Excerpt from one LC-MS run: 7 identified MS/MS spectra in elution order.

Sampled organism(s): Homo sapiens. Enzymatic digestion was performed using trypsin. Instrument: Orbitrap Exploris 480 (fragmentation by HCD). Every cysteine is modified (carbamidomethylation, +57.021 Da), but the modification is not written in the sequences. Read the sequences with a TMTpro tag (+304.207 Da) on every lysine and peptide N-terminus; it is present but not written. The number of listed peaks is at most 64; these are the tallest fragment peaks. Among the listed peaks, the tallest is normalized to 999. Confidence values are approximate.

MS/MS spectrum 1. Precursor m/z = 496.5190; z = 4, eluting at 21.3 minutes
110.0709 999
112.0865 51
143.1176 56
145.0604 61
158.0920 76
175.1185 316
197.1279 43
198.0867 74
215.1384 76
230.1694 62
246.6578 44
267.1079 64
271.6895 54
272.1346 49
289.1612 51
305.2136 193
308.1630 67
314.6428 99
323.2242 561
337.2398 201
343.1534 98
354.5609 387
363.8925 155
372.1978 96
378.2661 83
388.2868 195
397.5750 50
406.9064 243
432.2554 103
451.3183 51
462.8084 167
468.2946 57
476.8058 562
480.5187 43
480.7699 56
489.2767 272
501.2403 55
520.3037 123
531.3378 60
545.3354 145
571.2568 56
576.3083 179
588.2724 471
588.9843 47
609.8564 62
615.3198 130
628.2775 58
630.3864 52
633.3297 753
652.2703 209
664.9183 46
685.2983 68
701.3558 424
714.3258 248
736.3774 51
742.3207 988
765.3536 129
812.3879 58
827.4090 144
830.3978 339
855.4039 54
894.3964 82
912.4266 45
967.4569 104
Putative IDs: {"NTKHEISEM[Oxidation]NR": 0.99}
Modifications: oxidation on M9
Monoisotopic mass: 1982.0501 Da
Error: -1.6 ppm
Protein match: Keratin, type II cytoskeletal 5 (KRT5, P13647)
Protein positions: 381-391
Residues the ladder does not order: N1-T2, S7-M9
Labelled peaks: Imm-H (110.0709), Imm-R-17 (112.0865), y1-17 (158.0920), y1 (175.1185), y2-17 (272.1346), y2 (289.1612), intact tag (305.2136), b4^3 (363.8925), y3-64 (372.1978), b5^3 (406.9064), b3-17^2 (468.2946), b3^2 (476.8058), prec-64^4 (480.5187), prec-64^4 iso1 (480.7699), y4-64 (501.2403), b2 (520.3037), b4^2 (545.3354), y5-64 (588.2724), b5^2 (609.8564), y5 (652.2703), y6-64 (701.3558), y6 (765.3536), y7-64 (830.3978), y7 (894.3964), y8-64 (967.4569)

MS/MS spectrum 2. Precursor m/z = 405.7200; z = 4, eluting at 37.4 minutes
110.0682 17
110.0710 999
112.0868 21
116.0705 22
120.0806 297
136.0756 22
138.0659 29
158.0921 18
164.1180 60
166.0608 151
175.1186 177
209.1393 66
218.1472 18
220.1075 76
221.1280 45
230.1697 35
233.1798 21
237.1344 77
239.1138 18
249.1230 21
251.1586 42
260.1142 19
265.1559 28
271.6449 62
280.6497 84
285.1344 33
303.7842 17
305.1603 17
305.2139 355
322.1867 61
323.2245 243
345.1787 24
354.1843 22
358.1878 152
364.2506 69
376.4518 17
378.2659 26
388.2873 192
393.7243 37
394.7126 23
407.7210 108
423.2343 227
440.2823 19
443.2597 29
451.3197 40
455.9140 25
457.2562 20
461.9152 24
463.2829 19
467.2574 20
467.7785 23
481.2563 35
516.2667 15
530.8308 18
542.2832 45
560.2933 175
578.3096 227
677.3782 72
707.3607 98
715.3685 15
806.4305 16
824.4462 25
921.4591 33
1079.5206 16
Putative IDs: {"VHSADVFHTFR": 0.99}
Modifications: only the fixed ones
Monoisotopic mass: 1618.8541 Da
Error: -2.0 ppm
Protein match: Prostacyclin synthase (PTGIS, Q16647)
Protein positions: 198-208
Residues the ladder does not order: V1-H2, S3-A4
Labelled peaks: Imm-H (110.0710), Imm-R-17 (112.0868), Imm-F (120.0806), y1-17 (158.0921), y1 (175.1186), internal-TF-28 (221.1280), internal-HT (239.1138), internal-TF (249.1230), y4-18^2 (271.6449), y4^2 (280.6497), internal-FH (285.1344), y2-17 (305.1603), intact tag (305.2139), y2 (322.1867), y5-18^2 (345.1787), y5^2 (354.1843), y6-18^2 (394.7126), b5^2 (407.7210), y3 (423.2343), b6^2 (457.2562), y4-18 (542.2832), y4 (560.2933), y5 (707.3607), y6 (806.4305), y7 (921.4591), y9 (1079.5206)

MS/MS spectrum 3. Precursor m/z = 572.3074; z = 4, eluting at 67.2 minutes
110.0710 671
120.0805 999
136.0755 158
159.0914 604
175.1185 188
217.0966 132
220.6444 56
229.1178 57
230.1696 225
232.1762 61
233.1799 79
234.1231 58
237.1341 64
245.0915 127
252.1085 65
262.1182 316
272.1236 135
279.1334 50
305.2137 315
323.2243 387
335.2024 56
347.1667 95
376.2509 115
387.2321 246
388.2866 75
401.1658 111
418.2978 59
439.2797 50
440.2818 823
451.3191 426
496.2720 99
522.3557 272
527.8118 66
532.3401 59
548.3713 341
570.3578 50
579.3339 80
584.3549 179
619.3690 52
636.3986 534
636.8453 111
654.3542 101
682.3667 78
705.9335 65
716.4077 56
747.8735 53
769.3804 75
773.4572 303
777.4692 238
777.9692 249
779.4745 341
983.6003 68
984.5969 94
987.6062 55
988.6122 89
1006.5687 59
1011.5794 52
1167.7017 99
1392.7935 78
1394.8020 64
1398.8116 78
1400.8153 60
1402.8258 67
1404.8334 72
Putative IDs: {"FNWYVDGVEVHNAK": 0.90}
Modifications: only the fixed ones
Monoisotopic mass: 2285.2090 Da
Error: -3.7 ppm
Residues the ladder does not order: F1-V5, G7-V10
Labelled peaks: Imm-H (110.0710), Imm-F (120.0805), Imm-Y (136.0755), Imm-W (159.0914), internal-VE (229.1178), internal-VH (237.1341), internal-HN (252.1085), internal-VDG (272.1236), intact tag (305.2137), y4^2 (387.2321), internal-DGVE (401.1658), y1 (451.3191), y2 (522.3557), y8^2 (579.3339), y3-17 (619.3690), y3 (636.3986), y9^2 (636.8453), y4 (773.4572)

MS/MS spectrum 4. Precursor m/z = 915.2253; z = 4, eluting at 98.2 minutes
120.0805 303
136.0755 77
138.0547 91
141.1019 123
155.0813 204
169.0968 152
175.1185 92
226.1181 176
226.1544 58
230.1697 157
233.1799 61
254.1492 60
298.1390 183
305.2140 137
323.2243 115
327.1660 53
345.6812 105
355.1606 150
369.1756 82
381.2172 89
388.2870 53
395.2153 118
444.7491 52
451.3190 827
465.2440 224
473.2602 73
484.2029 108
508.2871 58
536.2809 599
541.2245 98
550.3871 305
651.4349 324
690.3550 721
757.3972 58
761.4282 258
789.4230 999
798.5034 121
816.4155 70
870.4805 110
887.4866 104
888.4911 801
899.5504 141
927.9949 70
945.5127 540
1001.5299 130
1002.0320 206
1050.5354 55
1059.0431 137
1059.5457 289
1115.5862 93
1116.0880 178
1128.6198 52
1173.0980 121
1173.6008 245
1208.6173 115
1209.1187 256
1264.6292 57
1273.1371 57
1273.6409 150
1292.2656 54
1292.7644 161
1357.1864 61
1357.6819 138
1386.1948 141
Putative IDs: {"CAPGVVGPAEADIDFDIIRNDNDTFTVK": 0.99}
Modifications: only the fixed ones
Monoisotopic mass: 3656.8642 Da
Error: +2.2 ppm
Protein match: Filamin-A (FLNA, P21333)
Protein positions: 810-837
Residues the ladder does not order: P3-G4, P8-A9, N20-D21, N22-D23
Labelled peaks: Imm-F (120.0805), internal-AP-28 (141.1019), internal-PG (155.0813), internal-AP (169.0968), internal-APG (226.1181), internal-PGV (254.1492), internal-PAE (298.1390), intact tag (305.2140), internal-GPAE (355.1606), internal-PAEA (369.1756), y1 (451.3190), b1 (465.2440), internal-PAEAD (484.2029), a2 (508.2871), b2 (536.2809), y2 (550.3871), y3 (651.4349), b4 (690.3550), y10^2 (757.3972), a5 (761.4282), b5 (789.4230), y4 (798.5034), y12^2 (870.4805), b6 (888.4911), y5 (899.5504), y13^2 (927.9949), b7 (945.5127), y14^2 (1001.5299), y14^2 iso1 (1002.0320), y15-17^2 (1050.5354), y15^2 (1059.0431), y15^2 iso1 (1059.5457), y16^2 (1115.5862), y16^2 iso1 (1116.0880), y7 (1128.6198), y17^2 (1173.0980), y17^2 iso1 (1173.6008), y18^2 (1208.6173), y18^2 iso1 (1209.1187), y19-17^2 (1264.6292), y19^2 (1273.1371), y19^2 iso1 (1273.6409), y21^2 (1357.1864), y9 (1357.6819)

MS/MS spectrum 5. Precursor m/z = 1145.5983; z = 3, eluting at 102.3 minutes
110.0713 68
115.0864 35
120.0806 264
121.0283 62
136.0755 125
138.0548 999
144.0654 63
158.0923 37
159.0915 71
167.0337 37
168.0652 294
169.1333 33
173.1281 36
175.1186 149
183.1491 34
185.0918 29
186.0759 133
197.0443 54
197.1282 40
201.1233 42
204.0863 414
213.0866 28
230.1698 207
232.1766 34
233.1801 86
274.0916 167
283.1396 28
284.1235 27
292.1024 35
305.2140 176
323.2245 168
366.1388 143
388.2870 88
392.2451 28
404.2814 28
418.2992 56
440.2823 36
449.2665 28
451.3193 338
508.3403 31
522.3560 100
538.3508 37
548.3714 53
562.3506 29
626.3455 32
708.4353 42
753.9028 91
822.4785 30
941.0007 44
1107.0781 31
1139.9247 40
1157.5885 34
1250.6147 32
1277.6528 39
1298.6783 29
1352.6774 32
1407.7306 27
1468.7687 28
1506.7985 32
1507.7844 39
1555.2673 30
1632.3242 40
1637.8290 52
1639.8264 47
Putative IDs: {"SGPFGQLFRPDNFIFGQTGAGNNWAK": 0.90}
Modifications: only the fixed ones
Monoisotopic mass: 3433.7817 Da
Error: -2.5 ppm
Protein match: Tubulin beta-6 chain (TUBB6, Q9BUF5)
Protein positions: 78-103
Residues the ladder does not order: P3-D11, N12-I14, G16-Q17, G19-N22
Labelled peaks: Imm-F (120.0806), Imm-W (159.0915), intact tag (305.2140), b1 (392.2451), b2 (449.2665), y1 (451.3193), y2 (522.3560), y3 (708.4353), b11^2 (753.9028), y4 (822.4785), b14^2 (941.0007), b17^2 (1107.0781), prec-17^3 (1139.9247), b18^2 (1157.5885), y11 (1407.7306), b11 (1506.7985)

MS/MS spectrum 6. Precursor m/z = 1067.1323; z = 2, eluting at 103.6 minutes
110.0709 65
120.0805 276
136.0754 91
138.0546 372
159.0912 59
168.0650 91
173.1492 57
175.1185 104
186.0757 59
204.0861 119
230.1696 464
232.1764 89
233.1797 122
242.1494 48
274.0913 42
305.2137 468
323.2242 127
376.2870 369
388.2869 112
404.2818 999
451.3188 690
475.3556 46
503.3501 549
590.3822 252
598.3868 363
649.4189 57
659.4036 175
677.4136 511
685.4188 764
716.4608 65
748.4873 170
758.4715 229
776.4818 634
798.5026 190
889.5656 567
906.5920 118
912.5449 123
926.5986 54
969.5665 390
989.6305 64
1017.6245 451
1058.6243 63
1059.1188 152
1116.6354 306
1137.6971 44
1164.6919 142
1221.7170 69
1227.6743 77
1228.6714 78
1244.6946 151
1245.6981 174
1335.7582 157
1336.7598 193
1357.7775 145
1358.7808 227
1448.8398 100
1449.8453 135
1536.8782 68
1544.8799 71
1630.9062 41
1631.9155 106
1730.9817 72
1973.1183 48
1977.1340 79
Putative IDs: {"VVSSVLQFGNISFK": 0.99}
Modifications: only the fixed ones
Monoisotopic mass: 2132.2491 Da
Error: +0.5 ppm
Protein match: Myosin-10 (MYH10, P35580)
Protein positions: 349-362
Residues the ladder does not order: none
Labelled peaks: Imm-F (120.0805), internal-LQ (242.1494), intact tag (305.2137), a1 (376.2870), b1 (404.2818), y1 (451.3188), a2 (475.3556), b2 (503.3501), b3 (590.3822), y2 (598.3868), a4 (649.4189), b4-18 (659.4036), b4 (677.4136), y3 (685.4188), a5 (748.4873), b5-18 (758.4715), b5 (776.4818), y4 (798.5026), b6 (889.5656), y5 (912.5449), y6 (969.5665), a7 (989.6305), b7 (1017.6245), prec-17^2 (1058.6243), prec-17^2 iso1 (1059.1188), y7 (1116.6354), b8 (1164.6919), b9 (1221.7170), y8-17 (1227.6743), y8-17 iso1 (1228.6714), y8 (1244.6946), y8 iso1 (1245.6981), b10 (1335.7582), b10 iso1 (1336.7598), y9 (1357.7775), y9 iso1 (1358.7808), b11 (1448.8398), b11 iso1 (1449.8453), y12 (1630.9062)

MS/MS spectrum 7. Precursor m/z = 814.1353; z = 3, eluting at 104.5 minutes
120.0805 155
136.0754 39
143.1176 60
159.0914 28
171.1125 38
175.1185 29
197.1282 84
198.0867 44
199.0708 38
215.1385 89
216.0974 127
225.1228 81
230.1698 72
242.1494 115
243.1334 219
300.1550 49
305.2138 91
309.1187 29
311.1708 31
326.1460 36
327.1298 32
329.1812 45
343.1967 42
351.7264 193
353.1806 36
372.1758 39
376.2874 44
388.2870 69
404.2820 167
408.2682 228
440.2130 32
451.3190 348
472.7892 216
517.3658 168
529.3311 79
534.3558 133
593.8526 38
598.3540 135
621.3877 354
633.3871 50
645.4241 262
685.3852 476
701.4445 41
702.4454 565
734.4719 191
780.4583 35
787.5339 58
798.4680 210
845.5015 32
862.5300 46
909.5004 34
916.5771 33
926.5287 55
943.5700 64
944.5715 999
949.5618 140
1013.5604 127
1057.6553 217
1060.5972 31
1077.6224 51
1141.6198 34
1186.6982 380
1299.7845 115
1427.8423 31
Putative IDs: {"VLQGLEIELQSQLSM[Oxidation]K": 0.99}
Modifications: oxidation on M15
Monoisotopic mass: 2439.3904 Da
Error: -2.6 ppm
Protein match: Keratin, type I cytoskeletal 16 (KRT16, P08779)
Protein positions: 339-354
Residues the ladder does not order: L5-E6
Labelled peaks: internal-GL-28 (143.1176), internal-GL (171.1125), internal-QS-18 (198.0867), internal-LE-28 (215.1385), internal-QS (216.0974), internal-LE-18 (225.1228), internal-LQ (242.1494), internal-LE (243.1334), internal-GLE (300.1550), intact tag (305.2138), internal-LQS-18 (311.1708), internal-LQS (329.1812), y3^2 (343.1967), internal-EIE (372.1758), a1 (376.2874), b1 (404.2820), y1 (451.3190), b2 (517.3658), y2-64 (534.3558), y2 (598.3540), y3-64 (621.3877), b3 (645.4241), y3 (685.3852), b4 (702.4454), y4-64 (734.4719), y4-18 (780.4583), y4 (798.4680), y5-64 (862.5300), y5-17 (909.5004), a6 (916.5771), y5 (926.5287), b6 (944.5715), y6-64 (949.5618), y6 (1013.5604), b7 (1057.6553), y7-64 (1077.6224), y7 (1141.6198), b8 (1186.6982), b9 (1299.7845), b10 (1427.8423)